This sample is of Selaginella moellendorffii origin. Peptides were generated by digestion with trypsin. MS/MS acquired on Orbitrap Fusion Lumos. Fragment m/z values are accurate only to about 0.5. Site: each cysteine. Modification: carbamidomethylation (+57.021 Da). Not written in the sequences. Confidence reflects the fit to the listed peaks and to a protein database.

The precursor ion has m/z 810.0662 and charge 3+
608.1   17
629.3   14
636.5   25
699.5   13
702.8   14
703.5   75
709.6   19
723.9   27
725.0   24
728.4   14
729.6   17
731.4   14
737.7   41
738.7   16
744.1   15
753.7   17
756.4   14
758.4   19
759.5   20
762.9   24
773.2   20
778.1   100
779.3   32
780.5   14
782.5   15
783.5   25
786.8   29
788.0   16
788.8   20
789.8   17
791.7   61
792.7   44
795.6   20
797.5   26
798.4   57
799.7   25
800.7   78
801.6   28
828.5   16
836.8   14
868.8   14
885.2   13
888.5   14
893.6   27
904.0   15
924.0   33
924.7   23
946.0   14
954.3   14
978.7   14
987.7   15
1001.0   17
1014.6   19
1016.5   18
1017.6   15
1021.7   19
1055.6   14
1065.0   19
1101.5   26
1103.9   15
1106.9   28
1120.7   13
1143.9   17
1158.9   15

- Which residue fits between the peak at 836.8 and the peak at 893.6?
  The two peaks differ by 56.8; this matches glycine (G), residue mass 57.0.

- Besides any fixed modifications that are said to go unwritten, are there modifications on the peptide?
  None to report.

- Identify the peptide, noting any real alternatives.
  1. GTTHWAAFDNLASYGVTPVHQR (99%)

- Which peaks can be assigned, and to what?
  608.1: y11++ or b11++ | 636.5: y5 | 737.7: y6 | 738.7: y6 iso1 | 836.8: y7 | 893.6: y8 | 987.7: b9 | 1016.5: y18++ | 1101.5: b10 | 1143.9: y10

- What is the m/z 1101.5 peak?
  The signal at m/z 1101.5 is annotated b10: the first 10 residues (GTTHWAAFDN), charge 1+.

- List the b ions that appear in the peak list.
  b9 and b10.

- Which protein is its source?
  DJ-1/PfpI domain-containing protein (SELMODRAFT_270751, D8RD66), residues 118 to 139 (not unique: other genes encoding it, 1).